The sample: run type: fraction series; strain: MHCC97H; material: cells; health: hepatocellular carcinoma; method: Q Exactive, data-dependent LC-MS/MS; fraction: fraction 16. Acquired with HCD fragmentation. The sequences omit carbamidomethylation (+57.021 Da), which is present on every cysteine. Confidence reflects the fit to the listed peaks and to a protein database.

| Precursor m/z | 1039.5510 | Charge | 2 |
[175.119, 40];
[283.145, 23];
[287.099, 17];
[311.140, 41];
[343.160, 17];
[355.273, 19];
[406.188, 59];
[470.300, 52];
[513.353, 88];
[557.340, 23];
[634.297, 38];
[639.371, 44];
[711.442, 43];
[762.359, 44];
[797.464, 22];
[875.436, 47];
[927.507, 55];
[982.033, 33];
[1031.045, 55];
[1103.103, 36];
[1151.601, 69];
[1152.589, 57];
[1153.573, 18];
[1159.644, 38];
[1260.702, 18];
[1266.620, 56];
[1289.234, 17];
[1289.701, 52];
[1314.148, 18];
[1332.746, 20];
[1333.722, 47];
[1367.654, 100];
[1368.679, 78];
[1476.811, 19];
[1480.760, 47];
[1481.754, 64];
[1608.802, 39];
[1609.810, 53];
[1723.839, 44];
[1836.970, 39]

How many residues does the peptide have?
Peptide length = 17 residues.

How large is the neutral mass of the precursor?
By the relation M = (m/z − 1.00728) × 2, M is 2077.087 Da.

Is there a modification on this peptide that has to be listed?
Modifications to report: none.

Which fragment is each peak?
175.12  y1 +R
406.19  y3 +CA
634.30  y5 +LD
762.36  y6 +Q
875.44  y7 +L
1151.60  y9 +IY
1266.62  y10 +D
1367.65  y11 +T
1480.76  y12 +L
1608.80  y13 +Q
1723.84  y14 +D
355.27  b3 +KLL
470.30  b4 +D
711.44  b6 +QL
927.51  b8 +TD
1031.05  parent-NH3(2+)
1481.75  y12 M+1
1609.81  y13 M+1

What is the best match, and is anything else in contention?
KLLDQLTDIYLQLDCAR
Confidence: very high

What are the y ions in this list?
y1, y3, y5, y6, y7, y9, y10, y11, y12, y13 and y14.